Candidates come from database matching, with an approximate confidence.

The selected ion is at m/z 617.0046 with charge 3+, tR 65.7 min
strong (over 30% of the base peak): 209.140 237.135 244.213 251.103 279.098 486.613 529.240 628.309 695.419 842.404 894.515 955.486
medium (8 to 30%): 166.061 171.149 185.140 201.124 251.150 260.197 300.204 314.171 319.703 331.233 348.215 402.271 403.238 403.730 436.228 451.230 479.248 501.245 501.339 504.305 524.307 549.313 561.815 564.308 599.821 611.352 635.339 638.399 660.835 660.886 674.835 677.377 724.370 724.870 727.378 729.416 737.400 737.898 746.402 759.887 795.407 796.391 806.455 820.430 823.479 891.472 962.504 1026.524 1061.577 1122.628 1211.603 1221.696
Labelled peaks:
- y2, 260.197
- y3, 331.233
- y4, 402.271
- y5, 501.339
- y6, 638.399
- y6++, 319.703
- y7, 695.419
- y7++, 348.215
- y8, 823.479
- y9, 894.515
- y10++, 504.305
- y11, 1122.628
- y11++, 561.815
- y12, 1221.696
- y12++, 611.352
- y13++, 660.886
- y14++, 729.416
- y14+++, 486.613
- y15+++, 524.307
- b2, 279.098
- b4, 529.240
- b5, 628.309
- b6, 727.378
- b7, 842.404
- b8, 955.486
- b9, 1026.524
- b11, 1211.603
- b12++, 674.835
- b13++, 724.370
- b14++, 759.887
- b15++, 795.407
- y8-NH3, 806.455
- y8-NH3++, 403.730
- a2, 251.103
- a4, 501.245
- HV-CO internal, 209.140
- HV internal, 237.135
- IH internal, 251.150
- VVD internal, 314.171
- HVVD internal, 451.230
- b13++ iso1, 724.870
Best hit: DYIHVVDLAQGHVAALK
How sure: 99%
Modifications: none
Elemental formula: C84H133N23O24
Theoretical neutral mass: 1847.9894 Da
Precursor error: +1.4 ppm
Bonds covered: 14 of 16
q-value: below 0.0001
Organism: Entamoeba histolytica
Neutral mass: 1847.992 Da
Stretches of unproven order: D1-Y2, L16-K17

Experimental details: Sample from Entamoeba histolytica HM-1:IMSS. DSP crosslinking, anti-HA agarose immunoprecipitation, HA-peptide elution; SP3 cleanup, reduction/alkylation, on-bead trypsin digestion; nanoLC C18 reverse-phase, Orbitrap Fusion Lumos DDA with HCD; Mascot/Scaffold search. Sample conditions: strain: HM-1:IMSS; material: trophozoites; genotype: empty vector (pEhEx-HA mock); treatment: DSP crosslinking; medium: BIS medium; extract: anti-HA co-immunoprecipitation eluate. Peptides were generated by digestion with trypsin. The data come from Orbitrap Fusion Lumos.